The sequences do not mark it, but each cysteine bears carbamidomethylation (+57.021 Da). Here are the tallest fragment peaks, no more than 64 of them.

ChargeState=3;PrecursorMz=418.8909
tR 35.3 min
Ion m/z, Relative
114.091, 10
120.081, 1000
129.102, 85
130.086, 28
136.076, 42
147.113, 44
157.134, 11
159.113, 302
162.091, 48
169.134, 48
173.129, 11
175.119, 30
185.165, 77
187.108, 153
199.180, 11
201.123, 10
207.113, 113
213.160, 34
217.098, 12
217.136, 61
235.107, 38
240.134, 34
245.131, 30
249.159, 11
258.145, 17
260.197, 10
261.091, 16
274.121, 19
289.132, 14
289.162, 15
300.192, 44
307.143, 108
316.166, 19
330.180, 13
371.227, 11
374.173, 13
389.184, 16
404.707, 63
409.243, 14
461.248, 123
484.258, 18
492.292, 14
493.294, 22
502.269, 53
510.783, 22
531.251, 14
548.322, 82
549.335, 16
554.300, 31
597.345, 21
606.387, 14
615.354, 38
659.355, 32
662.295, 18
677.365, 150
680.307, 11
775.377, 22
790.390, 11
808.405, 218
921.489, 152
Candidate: FSVLMEKLCK
Probability correct: 99%
Modifications: only the fixed ones
Molecular formula: C56H95N13O15S2
Precursor mass error: -0.3 ppm
Bonds covered: 8 of 9
Stretches of unproven order: K7-L8
Explained peaks: 120.081 imm(F), 129.102 y1-H2O, 130.086 y1-NH3, 147.113 y1, 159.113 int SV-CO, 185.165 int VL-CO, 187.108 int SV, 207.113 a2, 213.160 int VL, 217.098 b2-H2O, 217.136 int LM-CO, 235.107 b2, 240.134 int EK-H2O, 245.131 int LM, 258.145 int EK, 261.091 int ME, 274.121 int LC, 289.132 y2-H2O, 300.192 int SVL, 307.143 y2, 316.166 b3-H2O, 330.180 y5-H2O²⁺, 371.227 int EKL, 374.173 int LME, 389.184 int MEK, 404.707 y6²⁺, 461.248 y7²⁺, 502.269 y8-NH3²⁺, 510.783 y8²⁺, 548.322 y4, 554.300 y9²⁺, 659.355 y5-H2O, 677.365 y5, 790.390 y6-H2O, 808.405 y6, 921.489 y7

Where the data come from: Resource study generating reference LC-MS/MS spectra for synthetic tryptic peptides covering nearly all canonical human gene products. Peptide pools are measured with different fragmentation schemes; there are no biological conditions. Recorded for this sample: run type: standard. For these spectra the fragmentation method was HCD. These are synthetic peptides, not a digest.